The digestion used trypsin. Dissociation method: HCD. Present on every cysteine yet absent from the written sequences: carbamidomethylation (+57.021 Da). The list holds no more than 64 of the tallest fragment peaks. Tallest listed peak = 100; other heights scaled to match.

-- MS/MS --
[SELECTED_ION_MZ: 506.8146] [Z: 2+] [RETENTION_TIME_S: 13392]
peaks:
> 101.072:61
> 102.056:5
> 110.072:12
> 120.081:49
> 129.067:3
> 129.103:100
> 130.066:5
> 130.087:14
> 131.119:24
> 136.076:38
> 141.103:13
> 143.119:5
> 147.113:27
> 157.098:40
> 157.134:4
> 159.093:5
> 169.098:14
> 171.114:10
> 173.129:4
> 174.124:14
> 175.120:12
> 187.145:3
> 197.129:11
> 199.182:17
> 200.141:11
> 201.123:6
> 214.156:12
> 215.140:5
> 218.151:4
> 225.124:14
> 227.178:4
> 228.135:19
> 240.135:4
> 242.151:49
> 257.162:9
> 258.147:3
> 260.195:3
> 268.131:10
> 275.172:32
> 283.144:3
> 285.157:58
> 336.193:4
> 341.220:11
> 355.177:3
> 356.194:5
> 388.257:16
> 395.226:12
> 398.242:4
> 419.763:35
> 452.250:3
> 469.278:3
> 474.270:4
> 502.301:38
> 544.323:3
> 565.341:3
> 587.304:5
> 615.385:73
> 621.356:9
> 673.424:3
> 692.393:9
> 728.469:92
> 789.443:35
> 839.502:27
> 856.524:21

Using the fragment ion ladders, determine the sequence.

Converting the precursor at m/z 506.8146 (2+) to neutral mass gives 1011.615 Da.

Reading from the C-terminal end, the y series starts at water plus a proton (19.018):
y1 147.113: +128.095 = K
y2 218.151: +71.038 = A
y3 275.172: +57.021 = G
y4 388.257: +113.085 = L/I
y5 502.301: +114.044 = N
y6 615.385: +113.084 = L/I
y7 728.469: +113.084 = L/I
y8 856.524: +128.055 = Q
The whole peptide (MH+) lies 156.10 above the last y ion, matching perhaps R, or G + V (order unknown)

Starting from a proton (1.007), the b series reads from the N-terminus:
b(n) 157.098: +156.091 = perhaps R, or G + V (order unknown)
b(n) 285.157: +128.059 = Q
b(n) 398.242: +113.085 = L/I

Combined: (156.091 Da)QLLNLGAK. These steps give only the mass of each gap. L = Leu or Ile.

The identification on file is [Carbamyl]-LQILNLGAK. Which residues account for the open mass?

The gap of 156.091 is [Carbamyl]-L, calculated 156.090.
Calculated mass 1011.608 Da; observed 1011.615 Da.

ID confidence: secure, 99%
Annotated peaks: y1 147.113, y2 218.151, y3 275.172, y4 388.257, y5 502.301, y6 615.385, y7 728.469, y8 856.524, b1 157.098, b2 285.157, b3 398.242, y1-NH3 130.087, y2-H2O 200.141, y2-NH3 201.123, y3-NH3 258.147, y8-NH3 839.502, b2-NH3 268.131, a1 129.103, a2 257.162, internal GA 129.067, internal LG-CO 143.119, internal LG 171.114, internal IL-CO 199.182, internal QI-CO 214.156, internal IL 227.178, internal LN 228.135, internal QI 242.151, internal ILN 341.220, internal NLGA 356.194, internal QILN 469.278, imm(Q) 101.072